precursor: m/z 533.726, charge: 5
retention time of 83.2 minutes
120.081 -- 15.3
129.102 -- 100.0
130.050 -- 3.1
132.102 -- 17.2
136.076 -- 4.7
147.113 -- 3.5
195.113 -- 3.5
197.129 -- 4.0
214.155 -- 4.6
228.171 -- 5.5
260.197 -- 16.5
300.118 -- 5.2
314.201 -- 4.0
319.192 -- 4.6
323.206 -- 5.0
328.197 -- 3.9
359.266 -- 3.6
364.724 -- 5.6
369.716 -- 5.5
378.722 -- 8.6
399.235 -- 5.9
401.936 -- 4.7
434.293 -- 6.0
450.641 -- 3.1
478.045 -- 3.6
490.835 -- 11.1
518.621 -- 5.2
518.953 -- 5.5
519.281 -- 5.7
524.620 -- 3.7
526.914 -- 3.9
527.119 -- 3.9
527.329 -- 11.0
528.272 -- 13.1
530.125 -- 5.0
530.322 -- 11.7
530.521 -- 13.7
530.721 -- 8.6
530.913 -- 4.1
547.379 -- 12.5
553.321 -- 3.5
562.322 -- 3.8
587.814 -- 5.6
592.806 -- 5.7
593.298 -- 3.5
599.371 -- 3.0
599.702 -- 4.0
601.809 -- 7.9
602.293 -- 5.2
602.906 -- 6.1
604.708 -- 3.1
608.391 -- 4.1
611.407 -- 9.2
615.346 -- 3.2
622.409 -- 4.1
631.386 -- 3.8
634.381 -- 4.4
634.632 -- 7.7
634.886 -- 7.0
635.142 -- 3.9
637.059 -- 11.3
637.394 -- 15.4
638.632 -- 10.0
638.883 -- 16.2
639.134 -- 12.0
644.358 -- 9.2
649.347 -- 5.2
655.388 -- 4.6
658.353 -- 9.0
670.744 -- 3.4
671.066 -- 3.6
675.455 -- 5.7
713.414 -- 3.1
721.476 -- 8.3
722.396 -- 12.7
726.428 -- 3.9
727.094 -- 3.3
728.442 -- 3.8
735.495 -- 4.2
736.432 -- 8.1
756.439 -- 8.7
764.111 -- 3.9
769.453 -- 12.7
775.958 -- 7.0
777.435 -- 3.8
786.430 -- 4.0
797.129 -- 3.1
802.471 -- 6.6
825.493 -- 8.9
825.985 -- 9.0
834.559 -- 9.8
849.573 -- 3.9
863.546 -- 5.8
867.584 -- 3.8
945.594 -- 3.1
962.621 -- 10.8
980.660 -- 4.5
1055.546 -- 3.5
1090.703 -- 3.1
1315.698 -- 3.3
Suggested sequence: [Acetyl]-SLRKQTPSDFLKQIIGRPVVVKL
Confidence: firm, 99%
Mods: acetylation on the N-terminus
Elemental formula: C122H210N34O32
Explained intensity: 50%
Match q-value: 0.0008
From protein: U6 snRNA-associated Sm-like protein LSm6 (LSM6, P62312)
Taxon: Homo sapiens
Measured neutral mass: 2663.594 Da
Order taken from the database: L2-R3, S8-D9, G16-V19
What each peak is:
mz,ion
120.081,F immonium
130.050,b1+
132.102,y1+
197.129,PV internal
228.171,VK internal
260.197,y2+
300.118,PSD internal
319.192,b5-H2O++
328.197,b5++
359.266,y3+
369.716,b6-H2O++
378.722,b6++
399.235,b3+
434.293,y8++
450.641,y12+++
490.835,y9++
519.281,b9-H2O++
524.620,b13+++
527.329,b4+
528.272,b9++
530.125,parent-H2O^5
530.322,parent-NH3^5
530.521,parent-NH3^5 iso1
530.721,parent-NH3^5 iso2
547.379,y10++
562.322,b14+++
592.806,b10-H2O++
593.298,b10-NH3++
601.809,b10++
604.708,y16+++
611.407,y11++
637.059,y17+++
637.394,y17+++ iso1
649.347,b11-H2O++
655.388,b5+
658.353,b11++
670.744,y18+++
675.455,y12++
722.396,b12++
728.442,a6+
736.432,b19+++
756.439,b6+
769.453,b20+++
777.435,b13-H2O++
786.430,b13++
802.471,b21+++
867.584,y8+
980.660,y9+
1055.546,b9+
1315.698,b11+

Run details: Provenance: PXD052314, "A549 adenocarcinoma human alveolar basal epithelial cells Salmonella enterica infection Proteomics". The study covers Escherichia coli and Homo sapiens. Sample details: strain: A549; material: cells. These peptides were analyzed without prior protease digestion. Spectra from Orbitrap Exploris 480, fragmentation method HCD.